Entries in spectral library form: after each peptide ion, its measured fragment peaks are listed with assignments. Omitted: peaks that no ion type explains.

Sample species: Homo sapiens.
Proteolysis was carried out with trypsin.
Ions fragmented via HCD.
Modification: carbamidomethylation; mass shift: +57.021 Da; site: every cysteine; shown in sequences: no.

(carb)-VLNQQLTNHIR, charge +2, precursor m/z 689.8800
1123.609 [576] y_9
1009.547 [481] y_8
881.492 [553] y_7
753.437 [741] y_6
640.350 [999] y_5
539.308 [214] y_4
425.259 [251] y_3
288.204 [244] y_2
256.166 [247] b_2
175.119 [668] y_1
143.081 [504] b_1
115.087 [328] a_1
110.072 [357] immonium H
Certainty: 0.99

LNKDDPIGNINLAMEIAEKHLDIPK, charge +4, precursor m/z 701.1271
1494.805 [91] y_13
1423.761 [76] y_12
1292.723 [86] y_11
1163.679 [105] y_10
1050.592 [225] y_9
979.556 [79] y_8
967.485 [222] b_9
950.459 [87] b_9-NH3
861.467 [97] y_15^2
853.443 [121] b_8
796.420 [151] b_7
747.904 [141] y_13^2
722.420 [158] y_6
712.386 [78] y_12^2
683.338 [241] b_6
586.283 [321] b_5
568.274 [93] b_5-H2O
479.261 [92] int HLDI
445.212 [80] int LAME
357.250 [154] y_3
342.172 [92] b_6^2
332.128 [84] int AME
299.171 [146] int NLA
261.091 [90] int ME
244.166 [999] y_2
228.134 [303] b_2
226.155 [151] y_2-H2O
200.140 [254] a_2
172.072 [94] int GN
147.113 [76] y_1
129.102 [226] y_1-H2O
Certainty: 0.99